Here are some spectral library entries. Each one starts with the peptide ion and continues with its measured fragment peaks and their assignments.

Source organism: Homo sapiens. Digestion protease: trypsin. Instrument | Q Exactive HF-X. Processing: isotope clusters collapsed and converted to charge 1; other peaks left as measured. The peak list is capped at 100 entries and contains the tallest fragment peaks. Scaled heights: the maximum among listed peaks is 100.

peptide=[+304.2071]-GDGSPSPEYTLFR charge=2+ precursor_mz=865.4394
1729.872,62.6 "parent+"
1711.859,3.1
1599.740,8.7
1573.750,100.0
1568.734,69.8
1557.732,9.5
1554.725,15.6
1551.713,12.3
1550.724,1.9
1543.740,3.4
1538.721,5.7
1529.724,3.3
1524.713,4.1
1507.698,1.9
1500.709,4.9
1497.697,4.6
1482.683,1.9
1479.679,1.3
1425.662,4.1
1368.643,4.0 "y12+"
1351.623,1.3 "y12-NH3+"
1295.607,1.2 "b10+"
1277.599,1.5 "b10-H2O+"
1253.616,73.7 "y11+"
1235.606,4.0 "y11-H2O+"
1223.608,3.1
1209.592,3.1
1196.593,4.2 "y10+"
1194.564,1.6 "b9+"
1178.583,1.5 "y10-H2O+"
1166.564,1.4 "a9+"
1109.563,19.5 "y9+"
1092.538,1.9 "y9-NH3+"
1031.498,10.5 "b8+"
1012.510,1.3 "y8+"
1003.501,1.6 "a8+"
925.478,11.1 "y7+"
908.452,2.6 "y7-NH3+"
890.441,1.2
884.444,1.1 "b7-H2O+"
850.435,1.5
805.402,16.0 "b6+"
787.388,6.0 "b6-H2O+"
777.407,3.1 "a6+"
770.372,1.6
751.364,1.7 "int. PEYTLF"
699.383,20.8 "y5+"
675.300,1.7 "int. PSPEYT"
657.288,3.1
621.317,15.5 "b4+"
604.299,2.3 "int. PEYTL"
603.307,2.7 "b4-H2O+"
593.321,5.4 "a4+"
586.287,1.6
574.251,1.9 "int. PSPEY"
546.255,1.1
536.319,3.7 "y4+"
534.285,4.4 "b3+"
516.253,1.3
491.214,3.2 "int. PEYT"
477.263,16.9 "b2+"
473.203,5.8
451.321,1.9
435.272,3.5 "y3+"
418.249,2.7 "y3-NH3+"
411.188,4.2 "int. PSPE"
390.166,5.5 "int. PEY"
362.236,3.5 "b1+"
362.171,1.2
360.191,1.4
322.187,3.5 "y2+"
305.214,4.2 "tag ion"
305.161,6.4 "y2-NH3+"
300.444,1.5
265.118,1.2
261.157,2.2
247.108,1.4
233.180,2.7
233.165,1.5
232.177,1.6
230.170,8.5
227.103,8.7
199.108,1.9
190.098,2.1
185.092,1.4
175.119,21.7 "y1+"
167.082,1.1
158.092,4.2 "y1-NH3+"
157.097,1.0
136.076,5.9 "imm(Y)"
120.081,2.7 "imm(F)"
116.071,1.4
115.087,1.7
112.087,2.0 "imm(R-NH3)"
Confidence in the match: firm, 99%

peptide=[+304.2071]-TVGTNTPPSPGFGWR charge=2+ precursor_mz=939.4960
1877.982,79.7 "parent+"
1859.964,9.2
1833.961,7.1
1813.968,2.4
1752.856,2.7
1722.864,90.1
1716.847,100.0
1705.844,19.1
1699.822,22.1
1680.832,3.4
1678.839,10.2
1672.819,16.0
1655.798,3.2
1648.818,5.5
1645.806,5.6
1573.776,6.4
1472.731,18.2 "y14+"
1373.661,25.2 "y13+"
1316.641,4.5 "y12+"
1215.589,9.4 "y11+"
1201.601,2.3
1198.561,4.2 "y11-NH3+"
1101.547,12.1 "y10+"
1087.566,3.6
1083.531,5.1 "y10-H2O+"
1057.521,5.4
1000.501,70.3 "y9+"
990.543,4.4
988.490,4.6
983.473,22.5 "y9-NH3+"
947.502,4.1
903.447,10.6 "y8+"
878.491,16.6 "b6+"
860.483,4.9 "b6-H2O+"
850.498,5.1 "a6+"
844.396,4.0
834.460,4.0
818.458,4.2
806.393,2.7 "y7+"
798.391,2.7
786.478,2.3
780.481,4.8
777.444,18.9 "b5+"
749.446,3.6 "a5+"
719.363,20.2 "y6+"
702.335,10.4 "y6-NH3+"
693.447,2.4
678.420,2.9
677.414,2.2
663.401,7.1 "b4+"
659.331,4.4
640.310,2.4
635.405,3.0 "a4+"
574.390,2.1
565.287,3.6 "y4+"
564.404,6.1
564.368,7.6
562.353,6.8 "b3+"
552.369,2.9
546.359,2.1
545.250,2.8 "int. PGFGW"
517.256,3.8
505.332,12.6 "b2+"
487.321,4.7 "b2-H2O+"
477.336,3.1 "a2+"
461.304,8.6
451.320,25.1
449.303,2.2
448.798,2.1
418.220,3.0 "y3+"
406.262,26.8 "b1+"
404.283,3.2
388.288,4.4
388.252,2.9
378.267,4.5 "a1+"
362.235,6.0
359.172,2.5 "int. PGFG"
348.257,2.2
323.225,8.3
305.214,18.8 "tag ion"
300.440,2.1
282.145,5.2 "int. PPS"
235.119,2.4
233.187,2.3
233.180,5.1
232.177,4.8
230.170,19.6
209.289,7.5
204.087,4.8
186.076,2.6
175.119,22.3 "y1+"
173.150,3.0
168.066,3.7
159.092,3.4 "imm(W)"
158.093,3.2 "y1-NH3+"
144.066,2.2
138.055,9.5
120.081,3.1 "imm(F)"
116.071,2.5
110.072,4.6
Confidence in the match: firm, 99%

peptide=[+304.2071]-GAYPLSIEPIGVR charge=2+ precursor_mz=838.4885
1675.972,42.3 "parent+"
1657.961,2.1
1549.859,2.0
1545.835,7.4
1519.850,100.0
1514.833,56.2
1502.827,13.8
1497.811,6.2
1496.823,1.1
1446.811,5.1
1443.798,3.0
1425.776,1.2
1371.764,4.2
1314.744,4.1 "y12+"
1243.706,7.5 "y11+"
1135.634,6.9 "b8+"
1080.642,23.6 "y10+"
1063.616,1.2 "y10-NH3+"
1006.586,1.6 "b7+"
988.582,1.3 "b7-H2O+"
983.588,1.7 "y9+"
893.507,3.9 "b6+"
875.496,4.9 "b6-H2O+"
870.505,5.6 "y8+"
806.474,3.8 "b5+"
783.473,2.2 "y7+"
778.479,1.2 "a5+"
670.388,2.9 "y6+"
596.337,20.2 "b3+"
568.343,8.0 "a3+"
541.346,40.4 "y5+"
540.303,3.2 "int. PLSIE"
524.320,7.0 "y5-NH3+"
515.330,1.3
481.313,1.3
451.321,4.4
433.274,16.1 "b2+"
427.267,1.0 "y4-NH3+"
405.279,5.1 "a2+"
404.283,1.6
379.198,1.4
367.233,2.2 "int. PIGV"
362.236,7.7 "b1+"
348.256,1.1
347.198,2.0
339.239,2.6
331.209,2.5 "y3+"
323.225,5.3
314.182,3.3 "y3-NH3+"
305.214,6.2 "tag ion"
304.161,1.4
300.445,1.2
298.176,2.8 "int. PLS"
280.166,2.4 "int. PLS-H2O"
274.187,1.4 "y2+"
268.166,3.1 "int. PIG"
233.180,3.1
232.177,1.3
230.170,9.5
211.144,3.1
201.124,1.6
183.149,5.1
175.119,18.6 "y1+"
173.150,1.0
158.093,3.5 "y1-NH3+"
136.076,1.8 "imm(Y)"
120.081,2.1
116.071,1.4
115.087,1.3
112.087,1.7 "imm(R-NH3)"
110.072,6.0
Confidence in the match: firm, 99%

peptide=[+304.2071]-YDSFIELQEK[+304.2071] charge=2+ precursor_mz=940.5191
1880.011,90.4
1827.995,21.5
1725.901,29.6
1722.885,58.4
1720.868,11.9
1718.877,38.5
1706.877,9.5
1701.851,7.7
1672.869,4.0
1666.852,10.2
1650.842,5.3
1647.830,4.1
1575.804,5.0
1462.703,20.7
1429.718,9.1 "b9+"
1412.756,6.5 "y9+"
1408.755,4.1
1349.619,11.2
1300.678,19.4 "b8+"
1297.735,10.5 "y8+"
1279.712,4.6 "y8-H2O+"
1210.697,4.6 "y7+"
1172.617,26.8 "b7+"
1144.618,4.3 "a7+"
1106.531,23.8
1095.593,11.1
1063.631,14.6 "y6+"
1059.533,74.0 "b6+"
1031.536,6.4 "a6+"
1005.482,4.3
1002.580,7.6
998.538,4.0
987.475,4.0
950.549,26.3 "y5+"
932.535,4.2 "y5-H2O+"
930.492,48.7 "b5+"
902.492,14.0 "a5+"
874.520,11.8
848.474,4.6
821.506,31.0 "y4+"
817.406,63.6 "b4+"
799.397,13.0 "b4-H2O+"
789.411,27.8 "a4+"
780.480,8.0
774.468,5.4
774.414,4.7
761.437,18.2
737.415,6.6
733.404,10.2
708.421,35.6 "y3+"
704.357,39.5
691.394,13.4 "y3-NH3+"
690.412,4.0 "y3-H2O+"
670.337,27.8 "b3+"
662.371,8.3
659.442,4.1
651.437,11.9
648.353,16.2
637.402,9.7
590.347,6.3
583.306,58.2 "b2+"
580.363,34.8 "y2+"
562.354,6.8 "y2-H2O+"
549.284,21.2
548.372,5.0
538.352,23.9
531.383,6.4
508.341,4.2
477.263,4.9
468.278,30.1 "b1+"
462.231,10.0
461.305,5.8
451.320,100.0 "y1+"
450.317,6.3
440.283,20.7 "a1+"
420.242,8.8
418.298,27.7
390.304,15.6
388.288,16.3
362.236,4.3
350.135,4.4 "int. DSF"
333.188,11.6
323.225,28.7
322.187,17.7
305.214,62.4 "tag ion"
300.449,6.0
248.194,4.1
243.134,5.7
242.150,5.3
233.180,21.3
232.177,12.4
230.170,62.3
179.170,7.3
175.119,21.4
173.150,6.0
158.092,4.7
138.055,4.2
136.076,5.1 "imm(Y)"
120.081,16.8 "imm(F)"
110.072,18.0
Confidence in the match: firm, 99%

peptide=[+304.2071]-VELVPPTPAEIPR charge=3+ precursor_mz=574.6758
1042.583,1.5
978.545,47.3
977.542,9.8 "y9+"
964.546,3.5
960.534,3.8
946.533,3.1
934.519,1.4
920.515,2.4
916.509,2.8
915.504,2.2
881.493,32.2
880.489,19.1 "y8+"
863.493,10.2
862.481,3.7 "y8-H2O+"
836.463,2.8
835.500,2.4
794.425,2.4
793.420,2.0
783.436,9.6 "y7+"
765.425,3.8 "y7-H2O+"
760.526,22.8
759.524,1.5
745.479,31.4 "b4+"
739.412,3.5
717.484,7.0 "a4+"
716.427,39.5
715.424,3.8
706.379,2.5
688.432,10.2
682.389,100.0 "y6+"
678.383,1.9
663.473,9.8
646.411,84.3 "b3+"
645.390,19.2
644.387,2.1
618.416,14.9 "a3+"
593.294,4.1 "int. PPTPAE"
585.336,16.9 "y5+"
550.389,30.0
549.386,2.4
533.327,83.1 "b2+"
514.299,10.3 "y4+"
508.299,2.8
505.332,4.8 "a2+"
496.241,2.1 "int. PTPAE"
491.315,17.0
489.275,11.6 "y9++"
482.775,2.7
473.771,2.3
473.305,4.4
451.321,30.8
450.318,2.2
440.748,2.0 "y8++"
411.224,4.6 "int. PAEI"
409.173,1.5
404.283,36.0 "b1+"
403.281,1.3
388.288,1.9
385.256,11.3 "y3+"
376.288,9.9 "a1+"
358.717,1.4
345.192,1.4
323.225,1.4
323.199,1.7
305.214,8.9 "tag ion"
300.449,1.7
298.140,9.9 "int. PAE"
296.161,10.5 "int. PPT"
278.150,2.8 "int. PPT-H2O"
272.172,11.0 "y2+"
255.145,9.8 "y2-NH3+"
252.134,5.9
249.123,3.8
233.180,2.7
231.113,2.2
230.170,6.6
226.119,2.5
221.129,1.7
212.139,1.5
211.144,15.9 "int. IP"
209.092,1.3
199.108,11.4 "int. PT"
195.113,9.5 "int. PP"
186.091,1.5
185.165,1.3
183.149,21.4 "int. IP-CO"
181.097,4.0 "int. PT-H2O"
176.107,1.4
175.119,5.9 "y1+"
171.113,13.0 "int. PT-CO"
169.097,3.9 "int. PA"
167.118,2.6 "int. PP-CO"
158.093,1.4 "y1-NH3+"
155.082,3.5
153.102,2.1
141.102,3.5 "int. PA-CO"
120.081,48.4
116.071,1.6
112.087,1.6 "imm(R-NH3)"
110.072,2.2
Confidence in the match: firm, 99%